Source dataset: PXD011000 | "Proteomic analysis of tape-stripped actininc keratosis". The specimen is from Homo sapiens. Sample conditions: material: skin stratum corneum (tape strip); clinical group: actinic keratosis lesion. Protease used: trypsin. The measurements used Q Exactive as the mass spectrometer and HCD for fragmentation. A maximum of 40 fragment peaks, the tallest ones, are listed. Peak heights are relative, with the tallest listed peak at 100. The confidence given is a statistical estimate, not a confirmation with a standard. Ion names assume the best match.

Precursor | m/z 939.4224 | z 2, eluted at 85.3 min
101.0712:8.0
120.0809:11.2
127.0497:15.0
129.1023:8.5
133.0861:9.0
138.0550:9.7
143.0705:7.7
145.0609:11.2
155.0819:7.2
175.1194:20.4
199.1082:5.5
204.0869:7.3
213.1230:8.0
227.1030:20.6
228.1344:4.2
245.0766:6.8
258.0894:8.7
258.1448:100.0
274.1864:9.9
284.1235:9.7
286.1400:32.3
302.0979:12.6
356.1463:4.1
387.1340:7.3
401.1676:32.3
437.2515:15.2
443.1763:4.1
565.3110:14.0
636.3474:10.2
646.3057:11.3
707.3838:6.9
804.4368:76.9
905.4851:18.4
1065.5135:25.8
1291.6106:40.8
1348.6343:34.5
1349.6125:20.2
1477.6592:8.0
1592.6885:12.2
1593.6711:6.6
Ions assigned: y1 +R = 175.1194, y2 +V = 274.1864, y3 +Y = 437.2515, y4 +Q = 565.3110, y5 +A = 636.3474, y6 +A = 707.3838, y7 +P = 804.4368, y8 +T = 905.4851, y9 +C(+57.02) = 1065.5135, y11 +PE = 1291.6106, y11++ = 646.3057, y12 +G = 1348.6343, y14 +DE = 1592.6885, b2 +(+57.02)-DL = 286.1400, b3 +D = 401.1676, a1 = 145.0609, a2 = 258.1448, int. GP = 155.0819, int. TP = 199.1082, int. PE = 227.1030, int. DE = 245.0766, int. EGP = 284.1235, int. DEG = 302.0979, int. PEC(+57.02) = 387.1340, immonium Q = 101.0712
Ranking:
1. (+57.02)-DLDEGPEC(+57.02)TPAAQYVR [70%]
2. something else [30%]